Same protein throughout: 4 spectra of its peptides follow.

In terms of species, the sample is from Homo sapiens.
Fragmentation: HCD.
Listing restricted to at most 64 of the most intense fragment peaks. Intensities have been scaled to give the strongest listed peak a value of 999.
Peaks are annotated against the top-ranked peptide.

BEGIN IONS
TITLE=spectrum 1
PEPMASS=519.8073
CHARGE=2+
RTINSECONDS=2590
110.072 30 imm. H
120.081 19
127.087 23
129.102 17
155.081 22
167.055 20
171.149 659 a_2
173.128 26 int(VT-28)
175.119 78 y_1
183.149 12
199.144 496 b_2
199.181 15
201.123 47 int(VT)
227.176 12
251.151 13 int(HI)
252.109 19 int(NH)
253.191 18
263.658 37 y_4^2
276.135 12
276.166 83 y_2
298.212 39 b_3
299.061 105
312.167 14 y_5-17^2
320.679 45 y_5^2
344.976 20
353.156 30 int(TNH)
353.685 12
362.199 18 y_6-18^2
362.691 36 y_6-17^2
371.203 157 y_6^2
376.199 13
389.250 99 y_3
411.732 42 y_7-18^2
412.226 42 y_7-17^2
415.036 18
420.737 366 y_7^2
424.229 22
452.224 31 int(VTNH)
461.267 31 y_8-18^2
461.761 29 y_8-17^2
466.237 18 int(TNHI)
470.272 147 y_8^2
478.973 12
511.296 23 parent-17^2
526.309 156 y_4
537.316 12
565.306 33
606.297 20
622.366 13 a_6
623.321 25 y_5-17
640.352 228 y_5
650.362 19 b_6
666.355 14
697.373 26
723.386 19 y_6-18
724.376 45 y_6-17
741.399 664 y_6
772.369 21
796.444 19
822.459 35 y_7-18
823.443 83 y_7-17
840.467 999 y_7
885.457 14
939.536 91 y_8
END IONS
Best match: VVVTNHITR [0.99]

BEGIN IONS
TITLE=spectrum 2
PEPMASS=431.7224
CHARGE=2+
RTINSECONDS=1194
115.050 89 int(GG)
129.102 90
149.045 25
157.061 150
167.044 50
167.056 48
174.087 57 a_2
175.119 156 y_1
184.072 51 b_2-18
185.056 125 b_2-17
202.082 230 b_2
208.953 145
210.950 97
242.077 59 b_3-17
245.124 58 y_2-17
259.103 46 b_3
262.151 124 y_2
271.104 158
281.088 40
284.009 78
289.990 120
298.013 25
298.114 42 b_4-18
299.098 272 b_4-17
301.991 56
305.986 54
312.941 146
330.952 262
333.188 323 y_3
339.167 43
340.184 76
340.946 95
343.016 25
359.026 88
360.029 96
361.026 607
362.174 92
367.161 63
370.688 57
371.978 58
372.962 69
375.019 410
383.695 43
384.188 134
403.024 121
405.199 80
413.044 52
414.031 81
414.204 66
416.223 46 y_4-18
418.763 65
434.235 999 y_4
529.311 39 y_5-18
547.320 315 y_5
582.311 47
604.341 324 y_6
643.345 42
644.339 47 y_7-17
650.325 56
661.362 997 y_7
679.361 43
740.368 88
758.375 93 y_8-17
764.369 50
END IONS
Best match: SNGGLTASR [0.99]

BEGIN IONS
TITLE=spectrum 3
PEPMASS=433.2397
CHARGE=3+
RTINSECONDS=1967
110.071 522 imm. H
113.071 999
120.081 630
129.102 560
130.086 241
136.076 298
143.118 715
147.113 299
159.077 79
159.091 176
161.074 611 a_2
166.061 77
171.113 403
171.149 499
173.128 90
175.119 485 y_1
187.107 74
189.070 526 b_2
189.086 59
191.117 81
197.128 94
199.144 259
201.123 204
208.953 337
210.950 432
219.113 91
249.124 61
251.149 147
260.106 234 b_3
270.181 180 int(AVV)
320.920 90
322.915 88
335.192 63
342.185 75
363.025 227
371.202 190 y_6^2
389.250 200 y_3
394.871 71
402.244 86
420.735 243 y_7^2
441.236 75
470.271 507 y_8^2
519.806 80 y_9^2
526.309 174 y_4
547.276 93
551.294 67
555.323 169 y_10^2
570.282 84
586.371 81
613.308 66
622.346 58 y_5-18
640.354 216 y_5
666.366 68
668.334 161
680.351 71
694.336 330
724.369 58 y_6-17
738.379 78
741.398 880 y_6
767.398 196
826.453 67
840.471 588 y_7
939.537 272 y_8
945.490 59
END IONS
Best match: GMAVVVTNHITR [0.99]

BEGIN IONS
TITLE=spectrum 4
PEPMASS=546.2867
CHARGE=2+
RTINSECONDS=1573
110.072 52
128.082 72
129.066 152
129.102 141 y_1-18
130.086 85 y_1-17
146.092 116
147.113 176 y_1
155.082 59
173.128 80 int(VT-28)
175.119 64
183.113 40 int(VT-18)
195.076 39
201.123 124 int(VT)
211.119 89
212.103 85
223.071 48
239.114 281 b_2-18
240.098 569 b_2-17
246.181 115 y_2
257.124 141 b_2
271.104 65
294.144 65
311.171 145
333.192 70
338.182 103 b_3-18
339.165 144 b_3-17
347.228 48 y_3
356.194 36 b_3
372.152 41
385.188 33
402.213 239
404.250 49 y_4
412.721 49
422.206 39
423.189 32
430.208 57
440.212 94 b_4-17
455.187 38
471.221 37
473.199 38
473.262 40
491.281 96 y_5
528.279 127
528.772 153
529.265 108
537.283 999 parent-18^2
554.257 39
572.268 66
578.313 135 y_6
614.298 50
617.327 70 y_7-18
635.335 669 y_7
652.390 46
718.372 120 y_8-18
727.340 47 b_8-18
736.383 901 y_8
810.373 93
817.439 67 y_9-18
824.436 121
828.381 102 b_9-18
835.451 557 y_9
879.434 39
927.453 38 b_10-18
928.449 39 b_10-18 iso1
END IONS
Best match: QQVTGSSGTVK [0.99]

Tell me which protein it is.
DNA repair protein RAD51 homolog 4 (RAD51D, O75771).

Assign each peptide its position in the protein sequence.
SNGGLTASR (137-145), QQVTGSSGTVK (191-201), GMAVVVTNHITR (242-253), VVVTNHITR (245-253).

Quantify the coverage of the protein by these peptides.
The covered part amounts to 32 of 328 residues (10%).